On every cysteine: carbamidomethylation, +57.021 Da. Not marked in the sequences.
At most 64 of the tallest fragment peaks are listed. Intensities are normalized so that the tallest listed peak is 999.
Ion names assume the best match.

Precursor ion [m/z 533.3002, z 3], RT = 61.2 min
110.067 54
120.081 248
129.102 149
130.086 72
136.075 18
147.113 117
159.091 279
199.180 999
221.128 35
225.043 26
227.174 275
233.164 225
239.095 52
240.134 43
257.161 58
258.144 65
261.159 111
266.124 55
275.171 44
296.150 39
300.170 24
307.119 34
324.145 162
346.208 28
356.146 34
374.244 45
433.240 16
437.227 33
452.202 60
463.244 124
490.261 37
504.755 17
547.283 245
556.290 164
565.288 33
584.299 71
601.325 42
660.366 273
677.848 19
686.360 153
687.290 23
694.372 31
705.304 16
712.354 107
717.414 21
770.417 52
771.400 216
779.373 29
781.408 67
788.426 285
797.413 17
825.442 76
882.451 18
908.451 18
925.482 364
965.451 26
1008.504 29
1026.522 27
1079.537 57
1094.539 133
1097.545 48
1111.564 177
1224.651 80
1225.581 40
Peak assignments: 120.081 = F immonium | 129.102 = y1-H2O | 130.086 = y1-NH3 | 147.113 = y1 | 159.091 = W immonium | 199.180 = a2 | 227.174 = b2 | 233.164 = int. IF-CO | 257.161 = y2-H2O | 258.144 = y2-NH3 | 261.159 = int. IF | 266.124 = int. HQ | 275.171 = y2 | 296.150 = int. WH-CO | 300.170 = int. LW | 324.145 = int. WH | 346.208 = y3 | 374.244 = b3 | 433.240 = y4 | 437.227 = int. LWH | 452.202 = int. WHQ | 463.244 = y9^2 | 490.261 = y5 | 547.283 = y6 | 556.290 = y10^2 | 565.288 = int. LWHQ | 584.299 = int. FLWH | 660.366 = y7 | 677.848 = y12-NH3^2 | 686.360 = y12^2 | 770.417 = y8-H2O | 771.400 = y8-NH3 | 788.426 = y8 | 908.451 = y9-NH3 | 925.482 = y9 | 1094.539 = y10-NH3 | 1111.564 = y10 | 1224.651 = y11
Call: LIFLWHQLGGSAQK
Match probability: 99%
Chemical formula: C76H116N20O18 | Mass error: +0.7 ppm | Intensity explained: 85% | Bonds covered: 12 of 13 | Protein: feruloyl esterase (SMACR_04544, A0A8S8ZPB0) | Location: 71-84 | Precursor neutral mass: 1596.879 Da | Residues whose order the peaks leave open: none

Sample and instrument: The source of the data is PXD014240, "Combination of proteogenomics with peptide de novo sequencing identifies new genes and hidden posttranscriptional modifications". The sample was sourced from Sordaria macrospora. Sample conditions: strain: R19027 (wild type); genotype: wild type; genome: PRJNA391581; material: mycelium; time: 7 days; medium: BMM liquid medium; method: trypsin digestion, pH 8. Digestion of the proteins employed trypsin.